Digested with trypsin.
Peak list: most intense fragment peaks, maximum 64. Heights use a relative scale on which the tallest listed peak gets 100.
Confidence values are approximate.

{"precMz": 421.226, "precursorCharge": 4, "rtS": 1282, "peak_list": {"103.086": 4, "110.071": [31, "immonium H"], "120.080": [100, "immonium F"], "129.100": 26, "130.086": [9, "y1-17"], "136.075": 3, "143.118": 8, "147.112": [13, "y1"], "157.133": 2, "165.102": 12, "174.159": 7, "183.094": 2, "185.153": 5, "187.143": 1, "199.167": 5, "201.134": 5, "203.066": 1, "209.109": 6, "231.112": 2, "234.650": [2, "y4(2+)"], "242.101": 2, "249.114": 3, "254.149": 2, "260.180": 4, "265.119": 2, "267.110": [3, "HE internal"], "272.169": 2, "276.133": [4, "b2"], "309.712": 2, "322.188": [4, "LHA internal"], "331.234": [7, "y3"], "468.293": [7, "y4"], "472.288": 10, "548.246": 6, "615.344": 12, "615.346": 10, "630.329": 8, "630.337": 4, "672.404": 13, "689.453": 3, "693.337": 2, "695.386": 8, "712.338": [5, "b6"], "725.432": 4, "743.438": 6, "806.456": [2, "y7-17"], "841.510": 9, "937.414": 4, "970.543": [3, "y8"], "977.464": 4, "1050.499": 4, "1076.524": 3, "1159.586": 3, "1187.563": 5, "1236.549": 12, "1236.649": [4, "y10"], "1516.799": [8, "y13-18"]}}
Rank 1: FQAVHEFQNLHALK
Assignment confidence: 0.80
Alternatives: FQAVHEFQNLHAIK (prob. 0.10)
The I/L forms fit the peaks equally well.
Neutral mass: 1680.875 Da